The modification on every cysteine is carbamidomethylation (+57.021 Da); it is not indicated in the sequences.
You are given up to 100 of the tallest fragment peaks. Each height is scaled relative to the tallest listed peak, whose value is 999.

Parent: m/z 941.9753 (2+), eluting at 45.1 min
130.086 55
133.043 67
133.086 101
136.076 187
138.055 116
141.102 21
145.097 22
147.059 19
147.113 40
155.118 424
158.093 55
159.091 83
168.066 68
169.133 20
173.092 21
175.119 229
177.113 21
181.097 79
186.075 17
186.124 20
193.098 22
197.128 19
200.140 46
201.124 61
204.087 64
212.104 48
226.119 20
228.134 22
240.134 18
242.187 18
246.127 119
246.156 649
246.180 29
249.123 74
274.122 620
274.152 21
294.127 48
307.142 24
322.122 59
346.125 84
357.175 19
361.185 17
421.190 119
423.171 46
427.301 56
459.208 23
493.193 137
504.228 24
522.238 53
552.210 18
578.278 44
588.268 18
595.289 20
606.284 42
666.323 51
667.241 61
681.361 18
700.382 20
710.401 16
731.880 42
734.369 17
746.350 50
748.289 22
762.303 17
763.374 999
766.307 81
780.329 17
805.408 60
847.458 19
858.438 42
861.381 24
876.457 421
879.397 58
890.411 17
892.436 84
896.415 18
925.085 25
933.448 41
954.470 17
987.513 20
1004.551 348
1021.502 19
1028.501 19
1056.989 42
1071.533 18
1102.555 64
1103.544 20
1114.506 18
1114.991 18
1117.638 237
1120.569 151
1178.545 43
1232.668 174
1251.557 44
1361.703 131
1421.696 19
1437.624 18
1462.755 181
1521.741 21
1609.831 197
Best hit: [+43.0058]-VMFTEDLKLPASFDAR
How sure: 0.99
PTMs: carbamylation on the N-terminus; Elemental formula: C84H131N21O26S; Explained intensity: 67%; Bond coverage: 13 of 15; Precursor neutral mass: 1881.936 Da; Residues whose order the peaks leave open: V1-M2, S12-F13
Peak labels: 158.093: y1-17, 175.119: y1, 242.187: internal LK, 246.127: a2, 246.156: y2, 249.123: internal FT, 274.122: b2, 346.125: internal TED, 361.185: y3, 421.190: b3, 459.208: internal TEDL, 493.193: internal FTED, 504.228: b4-18, 522.238: b4, 595.289: y5, 666.323: y6, 681.361: y12^2, 731.880: y13^2, 746.350: y7-17, 748.289: b6-18, 763.374: y7, 766.307: b6, 805.408: y14^2, 858.438: y8-18, 861.381: b7-18, 876.457: y8, 879.397: b7, 1004.551: y9, 1102.555: b9-18, 1103.544: b9-17, 1117.638: y10, 1120.569: b9, 1232.668: y11, 1361.703: y12, 1462.755: y13, 1609.831: y14

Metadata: In terms of species, the sample is from Homo sapiens. Experimental condition: strain: primary adipose-derived stem cells; medium: StemPro E8 serum- and albumin-free medium; time: 24 h preconditioning; method: nanoUPLC C18 reversed phase, Q Exactive Plus, positive mode, label-free. Digestion: trypsin. Acquired with HCD fragmentation.